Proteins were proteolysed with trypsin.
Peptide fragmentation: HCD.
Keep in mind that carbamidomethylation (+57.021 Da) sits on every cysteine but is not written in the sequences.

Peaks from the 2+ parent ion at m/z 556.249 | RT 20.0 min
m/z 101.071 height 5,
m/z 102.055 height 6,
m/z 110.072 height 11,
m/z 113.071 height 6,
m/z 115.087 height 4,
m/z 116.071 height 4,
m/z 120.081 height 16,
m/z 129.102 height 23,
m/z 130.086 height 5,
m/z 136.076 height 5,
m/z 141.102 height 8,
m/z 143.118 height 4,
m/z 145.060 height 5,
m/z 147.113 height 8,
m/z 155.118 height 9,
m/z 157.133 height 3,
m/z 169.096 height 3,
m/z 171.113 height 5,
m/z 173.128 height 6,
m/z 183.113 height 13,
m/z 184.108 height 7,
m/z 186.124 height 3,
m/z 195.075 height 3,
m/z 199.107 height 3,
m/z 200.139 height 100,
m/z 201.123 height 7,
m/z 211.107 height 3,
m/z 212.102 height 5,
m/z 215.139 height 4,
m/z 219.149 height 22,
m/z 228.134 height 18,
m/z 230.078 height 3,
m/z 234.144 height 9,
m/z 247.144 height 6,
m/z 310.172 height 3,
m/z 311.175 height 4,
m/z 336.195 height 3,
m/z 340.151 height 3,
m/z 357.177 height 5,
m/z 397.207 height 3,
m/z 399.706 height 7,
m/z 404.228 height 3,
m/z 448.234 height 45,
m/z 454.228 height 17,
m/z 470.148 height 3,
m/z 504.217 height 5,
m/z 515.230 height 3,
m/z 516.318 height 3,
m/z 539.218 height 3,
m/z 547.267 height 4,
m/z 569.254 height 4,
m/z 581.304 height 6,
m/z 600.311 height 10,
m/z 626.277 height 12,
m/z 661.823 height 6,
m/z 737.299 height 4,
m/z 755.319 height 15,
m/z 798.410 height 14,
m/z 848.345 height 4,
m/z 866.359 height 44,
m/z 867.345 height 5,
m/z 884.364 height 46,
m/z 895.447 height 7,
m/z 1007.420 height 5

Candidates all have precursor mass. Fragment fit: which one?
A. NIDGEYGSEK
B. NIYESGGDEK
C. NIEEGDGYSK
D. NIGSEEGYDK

C fits best. b and y ions matched: 3 for A, 3 for B, 10 for C and 3 for D.

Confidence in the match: 0.99
Fragment matches: 102.055 -> immonium E, 129.102 -> y1-H2O, 130.086 -> y1-NH3, 136.076 -> immonium Y, 147.113 -> y1, 200.139 -> a2, 211.107 -> b2-NH3, 228.134 -> b2, 230.078 -> int(GDG), 234.144 -> y2, 340.151 -> b3-NH3, 357.177 -> b3, 397.207 -> y3, 454.228 -> y4, 569.254 -> y5, 626.277 -> y6, 755.319 -> y7, 884.364 -> y8